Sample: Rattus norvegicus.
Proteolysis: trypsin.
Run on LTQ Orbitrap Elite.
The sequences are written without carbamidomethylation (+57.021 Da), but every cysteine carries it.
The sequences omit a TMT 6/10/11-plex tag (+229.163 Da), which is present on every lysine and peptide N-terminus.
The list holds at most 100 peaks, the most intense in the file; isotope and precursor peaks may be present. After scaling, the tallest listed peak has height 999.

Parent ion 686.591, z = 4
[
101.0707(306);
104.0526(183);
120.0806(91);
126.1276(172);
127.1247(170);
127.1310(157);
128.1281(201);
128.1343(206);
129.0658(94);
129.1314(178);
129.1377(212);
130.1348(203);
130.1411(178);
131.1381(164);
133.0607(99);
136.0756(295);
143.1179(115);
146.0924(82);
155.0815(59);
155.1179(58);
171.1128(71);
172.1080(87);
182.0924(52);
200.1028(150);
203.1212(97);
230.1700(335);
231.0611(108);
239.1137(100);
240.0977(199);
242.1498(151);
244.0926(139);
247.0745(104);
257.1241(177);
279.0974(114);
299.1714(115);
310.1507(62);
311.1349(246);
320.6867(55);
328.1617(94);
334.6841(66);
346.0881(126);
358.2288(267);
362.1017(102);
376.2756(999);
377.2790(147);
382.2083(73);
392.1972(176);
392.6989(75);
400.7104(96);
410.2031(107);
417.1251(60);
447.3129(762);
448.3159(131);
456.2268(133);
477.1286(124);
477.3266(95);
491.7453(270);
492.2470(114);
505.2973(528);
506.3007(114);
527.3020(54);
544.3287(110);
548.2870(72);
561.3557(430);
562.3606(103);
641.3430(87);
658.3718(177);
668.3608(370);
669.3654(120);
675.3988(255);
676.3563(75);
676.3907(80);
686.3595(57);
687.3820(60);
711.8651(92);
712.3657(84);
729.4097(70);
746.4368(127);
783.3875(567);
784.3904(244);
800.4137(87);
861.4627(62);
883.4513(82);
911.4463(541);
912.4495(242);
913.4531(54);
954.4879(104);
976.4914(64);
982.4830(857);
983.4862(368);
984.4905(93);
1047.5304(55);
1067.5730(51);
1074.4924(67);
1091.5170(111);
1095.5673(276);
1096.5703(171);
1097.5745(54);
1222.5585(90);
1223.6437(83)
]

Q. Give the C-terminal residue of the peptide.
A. Lysine [K].

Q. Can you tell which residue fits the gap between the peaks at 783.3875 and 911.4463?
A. Here the gap is 128.0588, a match for glutamine (Q) with its residue mass of 128.0586.

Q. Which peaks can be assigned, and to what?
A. 376.2756: y(1)+ +K, 447.3129: y(2)+ +A, 561.3557: y(3)+ +N, 675.3988: y(4)+ +N, 746.4368: y(5)+ +A, 861.4627: y(6)+ +D, 976.4914: y(7)+ +D, 1091.5170: y(8)+ +D, 1222.5585: y(9)+ +M, 358.2288: b(1)+ +Q, 505.2973: b(2)+ +F, 668.3608: b(3)+ +Y, 783.3875: b(4)+ +D, 911.4463: b(5)+ +Q, 982.4830: b(6)+ +A, 1095.5673: b(7)+ +L, 544.3287: y(3)-NH3+, 658.3718: y(4)-NH3+, 729.4097: y(5)-NH3+, 1074.4924: y(8)-NH3+, 883.4513: a(5)+, 954.4879: a(6)+, 1067.5730: a(7)+, 143.1179: internal-AV-CO, 171.1128: internal-AV, 172.1080: internal-QA-CO, 200.1028: internal-QA, 231.0611: internal-DD, 242.1498: internal-LQ, 244.0926: internal-DQ, 247.0745: internal-MD, 257.1241: internal-QQ, 279.0974: internal-YD, 299.1714: internal-QAV, 328.1617: internal-QQA, 346.0881: internal-DDD, 362.1017: internal-MDD, 417.1251: internal-DDDA, 477.1286: internal-MDDD, 101.0707: immonium Q, 104.0526: immonium M, 120.0806: immonium F, 136.0756: immonium Y, 230.1700: intact tag, 126.1276: reporter, 127.1247: reporter, 127.1310: reporter, 128.1281: reporter, 128.1343: reporter, 129.1314: reporter, 129.1377: reporter, 130.1348: reporter, 130.1411: reporter, 131.1381: reporter, 377.2790: y(1)+ M+1, 448.3159: y(2)+ M+1, 506.3007: b(2)+ M+1, 562.3606: y(3)+ M+1, 669.3654: b(3)+ M+1, 784.3904: b(4)+ M+1, 912.4495: b(5)+ M+1, 913.4531: b(5)+ M+2, 983.4862: b(6)+ M+1, 984.4905: b(6)+ M+2, 1096.5703: b(7)+ M+1, 1097.5745: b(7)+ M+2

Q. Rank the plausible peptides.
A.
- QFYDQALQQAVMDDDANNAK [confident]

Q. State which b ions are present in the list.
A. b1, b2, b3, b4, b5, b6 and b7.

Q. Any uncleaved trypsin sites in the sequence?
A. The peptide contains none.